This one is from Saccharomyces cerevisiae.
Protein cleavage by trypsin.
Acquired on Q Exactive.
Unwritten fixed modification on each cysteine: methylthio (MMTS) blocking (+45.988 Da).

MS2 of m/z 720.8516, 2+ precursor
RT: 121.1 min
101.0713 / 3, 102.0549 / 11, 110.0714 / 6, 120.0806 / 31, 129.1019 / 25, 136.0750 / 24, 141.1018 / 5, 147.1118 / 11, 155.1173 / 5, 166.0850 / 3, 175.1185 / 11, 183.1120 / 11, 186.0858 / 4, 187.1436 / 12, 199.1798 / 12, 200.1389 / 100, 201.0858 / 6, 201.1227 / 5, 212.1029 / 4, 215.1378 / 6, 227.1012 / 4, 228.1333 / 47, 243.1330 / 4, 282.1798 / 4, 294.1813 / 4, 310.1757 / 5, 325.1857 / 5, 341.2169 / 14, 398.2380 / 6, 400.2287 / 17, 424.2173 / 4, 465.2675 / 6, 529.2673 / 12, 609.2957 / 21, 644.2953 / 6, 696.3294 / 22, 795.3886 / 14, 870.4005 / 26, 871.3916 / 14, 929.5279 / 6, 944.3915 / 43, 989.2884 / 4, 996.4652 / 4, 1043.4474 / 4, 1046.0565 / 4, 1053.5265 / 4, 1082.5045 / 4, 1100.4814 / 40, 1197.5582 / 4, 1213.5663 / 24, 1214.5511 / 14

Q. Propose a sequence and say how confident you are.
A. NILGVCVSGQNYK (firm)

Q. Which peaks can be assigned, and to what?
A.
  101.07 imm Q
  129.10 y1-H2O
  136.08 imm Y
  147.11 y1
  186.09 int(GQ)
  200.14 a2
  228.13 b2
  310.18 y2
  341.22 b3
  398.24 b4
  424.22 y3
  609.30 y5
  696.33 y6
  795.39 y7
  944.39 y8
  1100.48 y10
  1213.57 y11

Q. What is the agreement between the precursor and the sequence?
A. Calculation gives m/z 720.8523, hence an error of -1.0 ppm.

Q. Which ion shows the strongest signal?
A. The ion a2 accounts for m/z 200.1389: the first 2 residues (NI), charge 1+, minus CO.

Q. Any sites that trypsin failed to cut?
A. None present.

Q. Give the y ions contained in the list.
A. y1, y2, y3, y5, y6, y7, y8, y10 and y11.